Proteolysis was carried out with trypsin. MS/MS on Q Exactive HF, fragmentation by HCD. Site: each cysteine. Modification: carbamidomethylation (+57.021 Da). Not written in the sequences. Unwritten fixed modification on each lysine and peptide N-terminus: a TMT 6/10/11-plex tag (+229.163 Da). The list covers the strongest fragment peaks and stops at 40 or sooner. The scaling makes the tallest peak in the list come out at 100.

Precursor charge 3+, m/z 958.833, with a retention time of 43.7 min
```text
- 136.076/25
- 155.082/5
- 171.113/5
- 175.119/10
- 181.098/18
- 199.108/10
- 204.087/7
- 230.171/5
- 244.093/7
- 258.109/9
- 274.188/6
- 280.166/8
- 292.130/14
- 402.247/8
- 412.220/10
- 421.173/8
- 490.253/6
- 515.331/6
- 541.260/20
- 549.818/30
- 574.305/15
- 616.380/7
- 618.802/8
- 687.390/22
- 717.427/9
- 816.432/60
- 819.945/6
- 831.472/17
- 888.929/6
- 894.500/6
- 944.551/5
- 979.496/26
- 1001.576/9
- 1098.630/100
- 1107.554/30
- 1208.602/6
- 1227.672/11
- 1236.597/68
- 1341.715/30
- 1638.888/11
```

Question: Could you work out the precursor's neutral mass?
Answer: Evaluating 3 × (m/z − 1.00728) gives 2873.477 Da.

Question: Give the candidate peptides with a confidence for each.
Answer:
  TNEIEYQEPTVNEPGLNTTLQVR 0.99

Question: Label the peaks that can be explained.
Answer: 1098.630 -> y10, 1236.597 -> b8, 816.432 -> b5, 1341.715 -> y12, 549.818 -> y10(2+), 1107.554 -> b7, 979.496 -> b6, 136.076 -> immonium Y, 687.390 -> b4, 541.260 -> internal PTVNE, 181.098 -> internal PT-18, 831.472 -> y7, 574.305 -> b3, 292.130 -> internal YQ, 1227.672 -> y11, 1638.888 -> y15, 412.220 -> internal PTVN, 199.108 -> internal PT, 175.119 -> y1, 258.109 -> internal QE, 1001.576 -> y9, 717.427 -> y6, 421.173 -> internal EYQ, 402.247 -> y3, 616.380 -> y5, 244.093 -> internal NE, 819.945 -> y15(2+), 1208.602 -> a8, 515.331 -> y4, 274.188 -> y2, 171.113 -> internal GL, 155.082 -> internal PG, 944.551 -> y8, 230.171 -> cleaved tag

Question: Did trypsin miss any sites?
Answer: Zero.

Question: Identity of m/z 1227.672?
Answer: m/z 1227.672 corresponds to y11, i.e. the last 11 residues (EPGLNTTLQVR), charge 1+.

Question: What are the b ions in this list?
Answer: b3, b4, b5, b6, b7 and b8.

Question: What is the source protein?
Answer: Calcium uptake protein 2, mitochondrial (Micu2, F1LMJ8), residues 241 to 263.